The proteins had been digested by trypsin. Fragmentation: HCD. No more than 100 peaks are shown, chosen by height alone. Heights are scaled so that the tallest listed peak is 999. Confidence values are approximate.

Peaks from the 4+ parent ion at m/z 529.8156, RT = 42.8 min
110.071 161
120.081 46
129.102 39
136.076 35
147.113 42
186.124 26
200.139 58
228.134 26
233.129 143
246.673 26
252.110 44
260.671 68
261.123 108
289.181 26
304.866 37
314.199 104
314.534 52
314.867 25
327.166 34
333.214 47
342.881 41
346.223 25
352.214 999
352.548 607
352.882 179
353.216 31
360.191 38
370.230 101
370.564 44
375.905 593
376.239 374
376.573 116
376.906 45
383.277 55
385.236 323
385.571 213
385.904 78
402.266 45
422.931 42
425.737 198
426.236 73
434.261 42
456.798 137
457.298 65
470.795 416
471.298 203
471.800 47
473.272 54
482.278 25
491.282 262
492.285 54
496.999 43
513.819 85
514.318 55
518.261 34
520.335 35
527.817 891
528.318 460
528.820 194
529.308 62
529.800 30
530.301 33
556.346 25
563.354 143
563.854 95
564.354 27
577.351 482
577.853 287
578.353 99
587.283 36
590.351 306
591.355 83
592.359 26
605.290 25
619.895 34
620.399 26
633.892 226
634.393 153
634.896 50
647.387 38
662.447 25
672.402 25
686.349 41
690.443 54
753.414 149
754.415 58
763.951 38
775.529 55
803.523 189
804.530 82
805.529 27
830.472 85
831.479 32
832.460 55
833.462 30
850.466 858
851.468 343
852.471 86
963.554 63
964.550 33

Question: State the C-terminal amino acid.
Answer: The residue is lysine (K).

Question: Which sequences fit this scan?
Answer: RLLHGLIHNVLPYVGTSVK
Confidence: very strong, 99%

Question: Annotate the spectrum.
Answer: 147.113 -> y1, 333.214 -> y3, 434.261 -> y4, 491.282 -> y5, 590.351 -> y6, 753.414 -> y7, 850.466 -> y8, 425.737 -> y8++, 963.554 -> y9, 482.278 -> y9++, 383.277 -> b3, 520.335 -> b4, 260.671 -> b4++, 577.351 -> b5, 289.181 -> b5++, 690.443 -> b6, 803.523 -> b7, 402.266 -> b7++, 470.795 -> b8++, 314.199 -> b8+++, 527.817 -> b9++, 352.214 -> b9+++, 385.236 -> b10+++, 633.892 -> b11++, 422.931 -> b11+++, 763.951 -> b13++, 129.102 -> y1-H2O, 473.272 -> y5-H2O, 832.460 -> y8-H2O, 662.447 -> a6, 775.529 -> a7, 233.129 -> int(PY-CO), 252.110 -> int(HN), 261.123 -> int(PY), 360.191 -> int(PYV), 518.261 -> int(PYVGT), 605.290 -> int(PYVGTS), 110.071 -> H immonium, 136.076 -> Y immonium, 314.534 -> b8+++ iso1, 314.867 -> b8+++ iso2, 352.548 -> b9+++ iso1, 352.882 -> b9+++ iso2, 353.216 -> b9+++ iso3, 385.571 -> b10+++ iso1, 385.904 -> b10+++ iso2, 426.236 -> y8++ iso1, 471.298 -> b8++ iso1, 471.800 -> b8++ iso2, 492.285 -> y5 iso1, 528.318 -> b9++ iso1, 528.820 -> b9++ iso2, 578.353 -> b5 iso1, 591.355 -> y6 iso1, 592.359 -> y6 iso2, 634.393 -> b11++ iso1, 634.896 -> b11++ iso2, 754.415 -> y7 iso1, 804.530 -> b7 iso1, 805.529 -> b7 iso2, 833.462 -> y8-H2O iso1, 851.468 -> y8 iso1, 852.471 -> y8 iso2, 964.550 -> y9 iso1